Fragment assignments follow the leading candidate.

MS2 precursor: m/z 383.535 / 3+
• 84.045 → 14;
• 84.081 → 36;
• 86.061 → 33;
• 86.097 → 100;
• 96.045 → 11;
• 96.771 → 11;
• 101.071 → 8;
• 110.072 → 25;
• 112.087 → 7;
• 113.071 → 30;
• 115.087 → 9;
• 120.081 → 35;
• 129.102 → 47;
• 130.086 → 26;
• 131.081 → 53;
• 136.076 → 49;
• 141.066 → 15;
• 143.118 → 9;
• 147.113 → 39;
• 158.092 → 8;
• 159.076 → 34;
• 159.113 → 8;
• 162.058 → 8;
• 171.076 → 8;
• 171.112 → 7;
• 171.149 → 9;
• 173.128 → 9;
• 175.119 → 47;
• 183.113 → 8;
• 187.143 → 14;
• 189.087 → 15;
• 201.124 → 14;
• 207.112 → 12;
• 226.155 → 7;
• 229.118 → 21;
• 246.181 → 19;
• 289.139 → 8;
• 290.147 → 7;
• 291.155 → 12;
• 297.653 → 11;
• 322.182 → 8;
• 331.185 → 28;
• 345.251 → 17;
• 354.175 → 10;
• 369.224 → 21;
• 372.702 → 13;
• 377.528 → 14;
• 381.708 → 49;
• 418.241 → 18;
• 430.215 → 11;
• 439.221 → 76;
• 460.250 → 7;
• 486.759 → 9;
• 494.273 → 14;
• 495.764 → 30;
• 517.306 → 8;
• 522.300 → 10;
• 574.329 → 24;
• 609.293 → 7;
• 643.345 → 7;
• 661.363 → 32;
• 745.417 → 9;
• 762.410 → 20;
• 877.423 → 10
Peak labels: 84.081 imm(K-NH3) | 86.097 imm(L/I) | 112.087 imm(R-NH3) | 131.081 a2 | 141.066 b2-H2O | 158.092 y1-NH3 | 159.076 b2 | 171.076 int TS-H2O | 175.119 y1 | 189.087 int TS | 201.124 int LD-CO | 229.118 int LD | 290.147 y2 | 322.182 y6-H2O(2+) | 331.185 y6(2+) | 372.702 y7-H2O(2+) | 377.528 precursor-H2O(3+) | 381.708 y7(2+) | 418.241 y3 | 430.215 y8-H2O(2+) | 439.221 y8(2+) | 486.759 y9-H2O(2+) | 495.764 y9(2+) | 517.306 y4 | 574.329 y5 | 643.345 y6-H2O | 661.363 y6 | 762.410 y7
Call: GTLDTSGVKDR
Confidence: high, 99%
Competing matches: -
Calculated monoisotopic mass: 1147.5833 Da
Explained intensity: 55%
Cleavages seen: 9 of 10
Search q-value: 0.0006
Precursor neutral mass: 1147.583 Da

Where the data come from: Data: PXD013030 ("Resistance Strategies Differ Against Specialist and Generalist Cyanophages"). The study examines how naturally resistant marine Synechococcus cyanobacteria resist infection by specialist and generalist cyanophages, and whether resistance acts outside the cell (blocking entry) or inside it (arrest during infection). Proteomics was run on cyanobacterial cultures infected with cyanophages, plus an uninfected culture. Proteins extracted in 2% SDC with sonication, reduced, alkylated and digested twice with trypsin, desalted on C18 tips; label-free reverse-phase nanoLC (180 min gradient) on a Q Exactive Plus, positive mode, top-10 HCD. Conditions of this sample: organism: Synechococcus; treatment: cyanophage infection. Cleavage enzyme: trypsin. Fragmentation = HCD.